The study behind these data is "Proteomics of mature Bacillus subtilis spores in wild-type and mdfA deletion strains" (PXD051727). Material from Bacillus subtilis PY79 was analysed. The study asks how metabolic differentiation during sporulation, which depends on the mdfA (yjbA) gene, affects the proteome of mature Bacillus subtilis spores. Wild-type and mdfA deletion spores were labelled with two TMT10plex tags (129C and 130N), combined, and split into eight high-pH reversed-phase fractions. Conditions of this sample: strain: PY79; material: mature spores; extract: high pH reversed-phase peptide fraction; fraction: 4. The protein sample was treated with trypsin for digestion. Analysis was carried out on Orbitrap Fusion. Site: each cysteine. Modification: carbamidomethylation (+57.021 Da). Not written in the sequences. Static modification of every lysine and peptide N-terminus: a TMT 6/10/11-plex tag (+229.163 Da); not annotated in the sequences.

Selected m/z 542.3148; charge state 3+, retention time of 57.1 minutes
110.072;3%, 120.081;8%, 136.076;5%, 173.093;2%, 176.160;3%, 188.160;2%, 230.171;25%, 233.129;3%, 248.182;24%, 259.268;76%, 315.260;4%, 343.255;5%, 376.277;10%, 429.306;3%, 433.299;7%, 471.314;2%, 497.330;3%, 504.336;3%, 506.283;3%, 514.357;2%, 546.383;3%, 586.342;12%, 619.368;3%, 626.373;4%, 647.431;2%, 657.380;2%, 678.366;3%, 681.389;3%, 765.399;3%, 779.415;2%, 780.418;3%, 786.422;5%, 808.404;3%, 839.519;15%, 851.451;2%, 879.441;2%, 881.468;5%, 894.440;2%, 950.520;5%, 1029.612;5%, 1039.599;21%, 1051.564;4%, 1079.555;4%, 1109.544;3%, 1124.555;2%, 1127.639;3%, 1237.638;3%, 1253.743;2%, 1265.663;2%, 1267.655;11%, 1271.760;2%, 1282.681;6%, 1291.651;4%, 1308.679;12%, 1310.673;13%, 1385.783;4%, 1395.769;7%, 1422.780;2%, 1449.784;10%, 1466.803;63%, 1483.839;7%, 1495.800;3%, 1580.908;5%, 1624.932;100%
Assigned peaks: intact tag (230.171) | a1 (315.260) | b1 (343.255) | y1 (376.277) | y2 (433.299) | b2 (471.314) | y3 (546.383) | b3 (586.342) | y4 (647.431) | b4 (657.380) | b5 (808.404) | a6 (851.451) | b6 (879.441) | y8 (1039.599) | a8 (1051.564) | b8 (1079.555) | y10-NH3 (1265.663) | y10 (1282.681) | parent (1624.932)
Best candidate: LQDAEAVTIGK + a sodium ion in place of a proton (+21.982 Da) (site open) (prob. 40%)
Observed mass: 1623.923 Da